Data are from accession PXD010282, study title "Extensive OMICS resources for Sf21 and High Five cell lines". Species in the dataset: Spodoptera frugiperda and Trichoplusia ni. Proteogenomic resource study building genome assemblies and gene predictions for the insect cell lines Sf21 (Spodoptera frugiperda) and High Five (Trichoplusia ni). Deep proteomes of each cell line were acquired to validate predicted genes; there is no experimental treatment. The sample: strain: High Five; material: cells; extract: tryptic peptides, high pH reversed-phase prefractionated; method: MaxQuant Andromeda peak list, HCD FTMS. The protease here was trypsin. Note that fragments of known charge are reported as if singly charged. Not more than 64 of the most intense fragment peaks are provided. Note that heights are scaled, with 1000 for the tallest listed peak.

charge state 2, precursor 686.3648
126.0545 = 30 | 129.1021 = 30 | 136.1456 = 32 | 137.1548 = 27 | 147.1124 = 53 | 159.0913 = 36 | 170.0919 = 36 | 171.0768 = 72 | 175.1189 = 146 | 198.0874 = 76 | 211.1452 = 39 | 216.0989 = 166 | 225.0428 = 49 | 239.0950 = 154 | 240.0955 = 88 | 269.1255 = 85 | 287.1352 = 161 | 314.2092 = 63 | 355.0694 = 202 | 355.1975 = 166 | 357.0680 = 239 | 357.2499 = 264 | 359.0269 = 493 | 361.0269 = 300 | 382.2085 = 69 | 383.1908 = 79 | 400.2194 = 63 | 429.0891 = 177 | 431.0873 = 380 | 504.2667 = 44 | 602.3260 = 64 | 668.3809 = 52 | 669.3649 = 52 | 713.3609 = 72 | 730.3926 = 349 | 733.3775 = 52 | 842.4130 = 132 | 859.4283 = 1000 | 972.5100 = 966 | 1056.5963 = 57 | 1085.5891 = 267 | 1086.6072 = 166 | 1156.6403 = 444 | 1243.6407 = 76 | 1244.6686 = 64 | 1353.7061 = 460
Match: QSALLEQNEALR
ID confidence: 99%
Modified residues: none; Theoretical neutral mass: 1370.7154 Da; Bond coverage: 7 of 11; Source protein: Myosin-11-like isoform X1 (LOC113501856, A0A7E5WE50); Residues: 246-257; Species: Trichoplusia ni; Precursor neutral mass: 1370.715 Da
Fragment annotation:
175.1189 → y1
602.3260 → y5
730.3926 → y6
859.4283 → y7
972.5100 → y8
1085.5891 → y9
1156.6403 → y10
216.0989 → b2
287.1352 → b3
400.2194 → b4
713.3609 → y6-NH3
198.0874 → b2-H2O
269.1255 → b3-H2O
382.2085 → b4-H2O
383.1908 → b4-NH3